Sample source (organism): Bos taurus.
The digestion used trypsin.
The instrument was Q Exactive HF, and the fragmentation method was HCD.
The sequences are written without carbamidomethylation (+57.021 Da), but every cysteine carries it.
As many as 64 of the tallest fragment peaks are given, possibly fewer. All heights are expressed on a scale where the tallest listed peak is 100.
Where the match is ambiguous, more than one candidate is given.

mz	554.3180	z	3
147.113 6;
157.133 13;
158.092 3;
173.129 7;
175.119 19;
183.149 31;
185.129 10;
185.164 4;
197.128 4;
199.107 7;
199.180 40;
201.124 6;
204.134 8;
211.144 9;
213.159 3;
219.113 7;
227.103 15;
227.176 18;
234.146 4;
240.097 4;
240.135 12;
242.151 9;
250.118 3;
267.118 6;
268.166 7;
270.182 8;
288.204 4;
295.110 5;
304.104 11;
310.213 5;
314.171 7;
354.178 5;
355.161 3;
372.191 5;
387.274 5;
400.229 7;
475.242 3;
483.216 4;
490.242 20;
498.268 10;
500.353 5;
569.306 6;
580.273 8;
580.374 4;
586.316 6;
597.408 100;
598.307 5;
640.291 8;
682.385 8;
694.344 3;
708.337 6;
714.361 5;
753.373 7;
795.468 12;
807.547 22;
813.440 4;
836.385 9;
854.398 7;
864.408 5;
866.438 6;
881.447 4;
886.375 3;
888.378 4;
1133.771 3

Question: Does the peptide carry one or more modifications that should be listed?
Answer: None to report.

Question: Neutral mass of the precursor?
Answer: Taking the proton mass 1.00728 off the m/z and then multiplying by 3 gives 1659.932 Da.

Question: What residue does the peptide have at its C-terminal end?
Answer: Arginine (R)

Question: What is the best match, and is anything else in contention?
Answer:
#1 EKNPEQQPIPLVLR (very strong)

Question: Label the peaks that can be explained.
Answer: y5 597.41, y7 807.55, y1 175.12, b2-H2O 240.14, b7-H2O 836.39, b5-H2O 580.27, b7 854.40, b6-H2O 708.34, int(PLV) 310.21, b3 372.19, y4 500.35, b3-H2O 354.18, y3 387.27, y2 288.20, y5-NH3 580.37, b3-NH3 355.16, y1-NH3 158.09

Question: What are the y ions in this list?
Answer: y1, y2, y3, y4, y5 and y7.

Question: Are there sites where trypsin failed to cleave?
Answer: Missed cleavages: 1; C-terminal to K2.